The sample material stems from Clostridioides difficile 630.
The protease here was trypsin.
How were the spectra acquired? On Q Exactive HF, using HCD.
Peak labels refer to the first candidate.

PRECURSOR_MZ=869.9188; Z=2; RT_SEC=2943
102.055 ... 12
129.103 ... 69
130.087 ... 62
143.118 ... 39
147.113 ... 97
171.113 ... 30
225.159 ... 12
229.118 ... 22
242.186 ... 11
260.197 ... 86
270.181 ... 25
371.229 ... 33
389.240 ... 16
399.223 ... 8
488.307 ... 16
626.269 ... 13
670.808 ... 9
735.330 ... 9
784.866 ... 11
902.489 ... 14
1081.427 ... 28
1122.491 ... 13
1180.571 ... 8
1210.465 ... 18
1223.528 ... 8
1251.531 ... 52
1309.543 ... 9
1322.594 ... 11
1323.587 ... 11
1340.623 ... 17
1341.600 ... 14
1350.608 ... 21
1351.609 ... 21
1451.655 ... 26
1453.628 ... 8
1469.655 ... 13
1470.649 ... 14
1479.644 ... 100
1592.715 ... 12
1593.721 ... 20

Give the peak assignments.
* 147.113 = y1 +K
* 260.197 = y2 +I
* 389.240 = y3 +E
* 488.307 = y4 +V
* 902.489 = y7 +REE
* 1180.571 = y9 +YD
* 1340.623 = y10 +C[Carbamidomethyl]
* 670.808 = y10^2+
* 1469.655 = y11 +E
* 735.330 = y11^2+
* 784.866 = y12^2+ +V
* 171.113 = b2 +GL
* 270.181 = b3 +V
* 399.223 = b4 +E
* 1122.491 = b9
* 1251.531 = b10 +E
* 626.269 = b10^2+
* 1350.608 = b11 +V
* 1479.644 = b12 +E
* 1592.715 = b13 +I
* 129.103 = y1-18
* 130.087 = y1-17
* 371.229 = y3-18
* 1322.594 = y10-18
* 1323.587 = y10-17
* 1451.655 = y11-18
* 143.118 = a2
* 242.186 = a3
* 1223.528 = a10
* 229.118 = internal VE
* 102.055 = imm. E
* 1351.609 = b11 M+1
* 1470.649 = y11 M+1
* 1593.721 = b13 M+1

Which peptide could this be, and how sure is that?
GLVEC[Carbamidomethyl]YDREEVEIK [high, 99%]

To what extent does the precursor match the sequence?
Calculated m/z 869.9195 implies an error of -0.7 ppm.

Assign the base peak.
The peak at m/z 1479.644 is b12: the first 12 residues (GLVECYDREEVE), charge 1+.

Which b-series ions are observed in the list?
b2, b3, b4, b9, b10, b11, b12 and b13.

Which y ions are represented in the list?
y1, y2, y3, y4, y7, y9, y10, y11 and y12.